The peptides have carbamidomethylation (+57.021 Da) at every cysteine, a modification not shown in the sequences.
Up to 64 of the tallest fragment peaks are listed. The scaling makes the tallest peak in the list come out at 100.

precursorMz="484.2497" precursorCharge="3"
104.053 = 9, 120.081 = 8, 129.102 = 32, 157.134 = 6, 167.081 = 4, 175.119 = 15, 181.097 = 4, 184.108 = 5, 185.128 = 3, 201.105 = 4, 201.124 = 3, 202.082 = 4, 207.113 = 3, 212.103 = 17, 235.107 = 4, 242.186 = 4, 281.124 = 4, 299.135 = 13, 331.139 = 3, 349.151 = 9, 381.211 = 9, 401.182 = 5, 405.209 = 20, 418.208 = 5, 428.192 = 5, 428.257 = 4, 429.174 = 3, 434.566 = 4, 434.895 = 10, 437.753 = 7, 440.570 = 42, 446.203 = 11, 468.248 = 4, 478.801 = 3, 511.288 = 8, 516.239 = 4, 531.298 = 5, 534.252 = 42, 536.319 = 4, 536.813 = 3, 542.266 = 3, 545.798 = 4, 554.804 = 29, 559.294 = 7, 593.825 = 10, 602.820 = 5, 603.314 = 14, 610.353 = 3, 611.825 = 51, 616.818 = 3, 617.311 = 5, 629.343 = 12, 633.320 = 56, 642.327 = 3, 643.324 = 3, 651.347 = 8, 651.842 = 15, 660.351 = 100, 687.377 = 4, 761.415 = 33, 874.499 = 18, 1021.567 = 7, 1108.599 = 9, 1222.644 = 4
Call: MPNSFLKVETER
Match confidence: almost certain, 99%
Mods: none | Elemental formula: C63H103N17O20S | Matched intensity: 79% | Observed mass: 1449.727 Da | Residues the ladder does not order: T10-E11
Annotation: 660.351: y11++ | 633.320: y5 | 611.825: y10++ | 534.252: y4 | 440.570: y11+++ | 761.415: y6 | 554.804: y9++ | 405.209: y3 | 874.499: y7 | 212.103: int PN | 175.119: y1 | 651.842: y11-NH3++ | 603.314: y10-NH3++ | 299.135: int PNS | 446.203: int PNSF | 104.053: Imm-M | 1108.599: y9 | 349.151: int NSF | 381.211: y6++ | 120.081: Imm-F | 651.347: y11-H2O++ | 511.288: y8++ | 1021.567: y8 | 437.753: y7++ | 602.820: y10-H2O++ | 184.108: int PN-CO | 516.239: y4-H2O | 201.105: a2 | 242.186: int LK | 235.107: int SF | 281.124: int PNS-H2O | 1222.644: y10 | 545.798: y9-H2O++ | 202.082: int NS | 207.113: int SF-CO | 331.139: int NSF-H2O

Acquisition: Sample details: run type: standard. The fragments were produced by HCD. No biological sample was used; the peptides were synthesised.